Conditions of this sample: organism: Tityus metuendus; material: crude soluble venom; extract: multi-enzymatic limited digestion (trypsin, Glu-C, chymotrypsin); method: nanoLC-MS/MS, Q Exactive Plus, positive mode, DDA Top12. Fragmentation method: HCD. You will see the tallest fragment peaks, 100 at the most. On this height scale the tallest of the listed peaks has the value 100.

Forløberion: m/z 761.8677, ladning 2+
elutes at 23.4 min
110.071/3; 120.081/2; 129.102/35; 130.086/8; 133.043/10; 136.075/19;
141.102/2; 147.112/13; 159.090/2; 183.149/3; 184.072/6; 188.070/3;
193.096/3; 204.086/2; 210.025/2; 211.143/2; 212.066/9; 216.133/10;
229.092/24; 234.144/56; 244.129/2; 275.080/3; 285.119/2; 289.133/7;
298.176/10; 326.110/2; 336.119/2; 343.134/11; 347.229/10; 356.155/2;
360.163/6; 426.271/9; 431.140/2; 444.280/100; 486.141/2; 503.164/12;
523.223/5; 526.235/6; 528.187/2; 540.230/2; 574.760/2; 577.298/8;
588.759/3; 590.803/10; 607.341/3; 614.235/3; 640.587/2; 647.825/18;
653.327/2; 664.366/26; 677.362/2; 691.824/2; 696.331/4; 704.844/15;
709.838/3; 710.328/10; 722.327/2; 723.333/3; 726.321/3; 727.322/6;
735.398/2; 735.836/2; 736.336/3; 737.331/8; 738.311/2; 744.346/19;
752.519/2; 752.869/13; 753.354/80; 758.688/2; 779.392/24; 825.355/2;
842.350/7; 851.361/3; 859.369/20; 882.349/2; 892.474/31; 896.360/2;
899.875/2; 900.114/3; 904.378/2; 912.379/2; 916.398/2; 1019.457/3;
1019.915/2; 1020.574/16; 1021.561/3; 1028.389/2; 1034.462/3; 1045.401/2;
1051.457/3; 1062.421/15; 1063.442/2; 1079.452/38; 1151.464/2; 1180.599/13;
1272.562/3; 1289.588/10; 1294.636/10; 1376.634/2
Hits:
1) EEEDKLDM(ox)GILSK | 40%
2) EEEDLKDM(ox)GILSK | 30%
The peaks leave doubt about the order of one residue pair.
Peak identities for the leading candidate:
  129.10 y1-H2O
  130.09 y1-NH3
  147.11 y1
  216.13 y2-H2O
  234.14 y2
  244.13 internal-DK
  347.23 y3
  503.16 b4
  588.76 b10(2+)
  614.24 b5-NH3
  664.37 y6
  726.32 b6-H2O
  727.32 b6-NH3
  744.35 b6
  752.87 precursor-H2O(2+)
  753.35 precursor-NH3(2+)
  779.39 y7
  842.35 b7-NH3
  859.37 b7
  892.47 y8
  1020.57 y9
  1045.40 b9-H2O
  1063.44 b9
  1272.56 b11-NH3
  1289.59 b11
  1376.63 b12